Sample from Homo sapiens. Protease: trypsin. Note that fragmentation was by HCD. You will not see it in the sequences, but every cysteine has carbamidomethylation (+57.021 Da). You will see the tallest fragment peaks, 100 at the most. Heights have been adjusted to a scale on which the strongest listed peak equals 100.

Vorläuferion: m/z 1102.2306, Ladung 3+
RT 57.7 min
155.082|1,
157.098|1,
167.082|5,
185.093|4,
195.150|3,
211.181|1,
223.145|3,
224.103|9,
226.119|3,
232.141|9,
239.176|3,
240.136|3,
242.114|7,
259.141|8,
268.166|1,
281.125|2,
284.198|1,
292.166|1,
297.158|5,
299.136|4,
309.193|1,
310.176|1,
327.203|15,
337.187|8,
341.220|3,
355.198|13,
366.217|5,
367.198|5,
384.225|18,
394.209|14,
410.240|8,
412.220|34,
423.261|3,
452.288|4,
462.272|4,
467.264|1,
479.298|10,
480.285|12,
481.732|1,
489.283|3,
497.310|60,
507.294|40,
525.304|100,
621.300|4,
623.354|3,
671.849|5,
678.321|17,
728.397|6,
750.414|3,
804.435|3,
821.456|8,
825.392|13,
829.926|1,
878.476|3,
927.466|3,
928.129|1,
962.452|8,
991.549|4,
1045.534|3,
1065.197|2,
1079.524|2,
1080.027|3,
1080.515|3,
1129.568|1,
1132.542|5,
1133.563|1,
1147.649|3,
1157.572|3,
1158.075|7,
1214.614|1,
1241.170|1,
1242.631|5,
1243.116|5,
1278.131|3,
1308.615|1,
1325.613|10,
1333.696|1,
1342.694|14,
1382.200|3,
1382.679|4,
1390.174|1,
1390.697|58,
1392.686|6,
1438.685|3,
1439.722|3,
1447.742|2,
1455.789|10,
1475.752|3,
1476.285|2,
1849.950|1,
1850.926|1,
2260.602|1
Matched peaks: 232.141 [y2 +GR], 621.300 [y5 +PYE], 678.321 [y6 +G], 825.392 [y7 +F], 962.452 [y8 +H], 481.732 [y8++], 1342.694 [y12], 671.849 [y12++], 1455.789 [y13 +L], 728.397 [y13++], 1079.524 [y19++], 1157.572 [y21++ +GV], 1242.631 [y23++ +GL], 1278.131 [y24++ +A], 1390.697 [y26++ +PQ], 1475.752 [y28++ +GI], 1045.534 [y30+++ +PS], 268.166 [b3 +IGP], 355.198 [b4 +S], 412.220 [b5 +G], 525.304 [b6 +I], 750.414 [b8 +PQ], 821.456 [b9 +A], 878.476 [b10 +G], 1147.649 [b13 +LGV], 337.187 [b4-H2O], 394.209 [b5-H2O], 507.294 [b6-H2O], 804.435 [b9-NH3], 1333.696 [b27-H2O++], 327.203 [a4], 384.225 [a5], 497.310 [a6], 155.082 [GP internal], 157.098 [GV internal], 167.082 [PS-H2O internal], 185.093 [PS internal], 224.103 [GPS-H2O internal], 226.119 [PQ internal], 242.114 [GPS internal], 284.198 [LGL internal], 297.158 [PQA internal], 299.136 [GPSG internal], 410.240 [IPQA internal], 467.264 [PQAGL internal], 1080.027 [y19++ iso1], 1158.075 [y21++ iso1]
Rank 1: IGPSGIPQAGLGVWNEASDLPLGLHFGPYEGR
P(correct): 99%
Monoisotopic mass: 3303.6677 Da
Error: +0.7 ppm
Precursor neutral mass: 3303.670 Da